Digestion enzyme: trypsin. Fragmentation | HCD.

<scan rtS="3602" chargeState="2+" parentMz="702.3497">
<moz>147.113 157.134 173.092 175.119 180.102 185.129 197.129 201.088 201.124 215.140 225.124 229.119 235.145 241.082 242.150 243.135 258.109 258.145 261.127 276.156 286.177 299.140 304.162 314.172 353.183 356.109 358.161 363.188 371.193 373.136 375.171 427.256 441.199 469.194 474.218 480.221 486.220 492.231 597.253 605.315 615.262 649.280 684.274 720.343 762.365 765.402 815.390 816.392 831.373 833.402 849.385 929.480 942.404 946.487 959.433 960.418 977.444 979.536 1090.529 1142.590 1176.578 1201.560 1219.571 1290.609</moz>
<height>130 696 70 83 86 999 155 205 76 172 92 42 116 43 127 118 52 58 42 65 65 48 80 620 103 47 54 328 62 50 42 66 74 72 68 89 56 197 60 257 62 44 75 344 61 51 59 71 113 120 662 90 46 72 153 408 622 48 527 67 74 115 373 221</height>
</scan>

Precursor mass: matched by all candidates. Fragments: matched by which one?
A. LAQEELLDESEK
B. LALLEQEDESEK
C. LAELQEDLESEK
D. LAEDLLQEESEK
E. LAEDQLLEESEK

It's C: LAELQEDLESEK. Tally of matched b and y ions: 8 for A, 7 for B, 14 for C, 10 for D and 9 for E.

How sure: 99%
Annotated peaks: b(2) (185.129), a(2) (157.134), y(7) (849.385), y(8) (977.444), b(3) (314.172), y(9) (1090.529), y(8)-17 (960.418), y(10) (1219.571), y(6) (720.343), y(3) (363.188), y(5) (605.315), y(11) (1290.609), internal AE (201.088), y(4) (492.231), internal EL-28 (215.140), y(8)-18 (959.433), y(1) (147.113), internal LQ (242.150), internal EL (243.135), y(10)-18 (1201.560), y(7)-18 (831.373), internal ELQ-18 (353.183), internal EL-18 (225.124), y(8)-18^2+ (480.221), internal DL-28 (201.124), internal AE-28 (173.092), y(4)-18 (474.218), b(4) (427.256), a(3) (286.177), y(2) (276.156), internal ELQ (371.193), y(2)-18 (258.145), internal LQED (486.220), internal EDL (358.161), internal QE (258.109), internal QED (373.136), internal DL (229.119)